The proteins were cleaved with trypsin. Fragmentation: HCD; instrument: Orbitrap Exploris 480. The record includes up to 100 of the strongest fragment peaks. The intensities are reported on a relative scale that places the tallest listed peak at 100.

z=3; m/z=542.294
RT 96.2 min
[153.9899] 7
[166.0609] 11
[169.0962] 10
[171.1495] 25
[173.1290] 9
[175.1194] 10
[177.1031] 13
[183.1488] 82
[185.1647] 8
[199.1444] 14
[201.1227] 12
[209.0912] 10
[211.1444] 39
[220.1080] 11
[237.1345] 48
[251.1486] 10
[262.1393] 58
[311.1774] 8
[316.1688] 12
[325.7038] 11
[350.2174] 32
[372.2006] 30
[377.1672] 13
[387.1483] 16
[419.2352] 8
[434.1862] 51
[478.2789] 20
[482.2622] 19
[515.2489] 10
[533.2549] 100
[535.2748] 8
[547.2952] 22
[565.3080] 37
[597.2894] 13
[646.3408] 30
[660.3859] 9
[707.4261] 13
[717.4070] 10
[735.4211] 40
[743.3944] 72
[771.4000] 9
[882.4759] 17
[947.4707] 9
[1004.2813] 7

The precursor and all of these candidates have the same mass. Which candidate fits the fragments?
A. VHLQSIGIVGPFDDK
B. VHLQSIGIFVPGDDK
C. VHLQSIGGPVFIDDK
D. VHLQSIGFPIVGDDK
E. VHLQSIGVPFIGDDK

D; VHLQSIGFPIVGDDK. The b and y ions that match come to 8 for A, 9 for B, 8 for C, 14 for D and 9 for E.

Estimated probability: 99%
Assigned peaks: 173.1290: internal SI-CO; 183.1488: internal PI-CO; 201.1227: internal SI; 211.1444: internal PI; 237.1345: b2+; 251.1486: internal HL; 262.1393: y2+; 350.2174: b3+; 372.2006: y7++; 377.1672: y3+; 387.1483: internal VGDD; 434.1862: y4+; 478.2789: b4+; 482.2622: internal PIVGD; 515.2489: y5-H2O+; 533.2549: y5+; 547.2952: b5-H2O+; 565.3080: b5+; 597.2894: internal PIVGDD; 646.3408: y6+; 660.3859: b6-H2O+; 717.4070: b7-H2O+; 735.4211: b7+; 743.3944: y7+; 882.4759: b8+; 947.4707: y9+